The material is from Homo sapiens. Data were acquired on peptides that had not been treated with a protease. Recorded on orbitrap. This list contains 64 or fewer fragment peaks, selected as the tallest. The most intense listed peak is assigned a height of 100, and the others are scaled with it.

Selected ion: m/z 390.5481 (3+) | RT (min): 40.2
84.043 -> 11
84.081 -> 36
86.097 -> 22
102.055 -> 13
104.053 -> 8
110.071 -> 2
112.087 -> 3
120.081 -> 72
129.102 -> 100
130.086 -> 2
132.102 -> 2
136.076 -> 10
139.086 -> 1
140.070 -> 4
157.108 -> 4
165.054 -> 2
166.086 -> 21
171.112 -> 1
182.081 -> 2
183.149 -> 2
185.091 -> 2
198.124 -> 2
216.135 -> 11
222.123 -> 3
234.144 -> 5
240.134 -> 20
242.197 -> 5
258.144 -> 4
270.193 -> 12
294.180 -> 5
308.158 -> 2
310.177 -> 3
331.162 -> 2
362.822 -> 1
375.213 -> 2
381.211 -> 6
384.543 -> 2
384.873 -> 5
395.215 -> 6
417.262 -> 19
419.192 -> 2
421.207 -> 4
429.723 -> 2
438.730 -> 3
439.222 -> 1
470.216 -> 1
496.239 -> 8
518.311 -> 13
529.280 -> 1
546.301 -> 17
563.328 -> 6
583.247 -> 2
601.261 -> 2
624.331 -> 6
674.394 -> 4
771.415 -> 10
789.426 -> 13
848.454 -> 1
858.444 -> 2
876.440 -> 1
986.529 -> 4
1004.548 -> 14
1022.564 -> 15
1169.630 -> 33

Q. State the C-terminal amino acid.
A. F, that is, phenylalanine.

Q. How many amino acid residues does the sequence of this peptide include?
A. Number of residues: 9.

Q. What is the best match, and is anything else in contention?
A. RIFEKDSKF 99%

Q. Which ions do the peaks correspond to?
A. imm E-18 (84.043); imm K-17 (84.081); imm L/I (86.097); imm E (102.055); imm R-17 (112.087); imm F (120.081); y1 (166.086); int(SK-18) (198.124); int(SK) (216.135); int(EK-18) (240.134); a2 (242.197); int(EK) (258.144); b2 (270.193); y2 (294.180); int(KDS) (331.162); y3 (381.211); parent-18^3 (384.543); parent-17^3 (384.873); b6^2 (395.215); b3 (417.262); b7-18^2 (429.723); b7^2 (438.730); y4 (496.239); b4-17 (529.280); b4 (546.301); y5 (624.331); b5 (674.394); b6-18 (771.415); b6 (789.426); b7-18 (858.444); b8-18 (986.529); b8 (1004.548); parent (1169.630)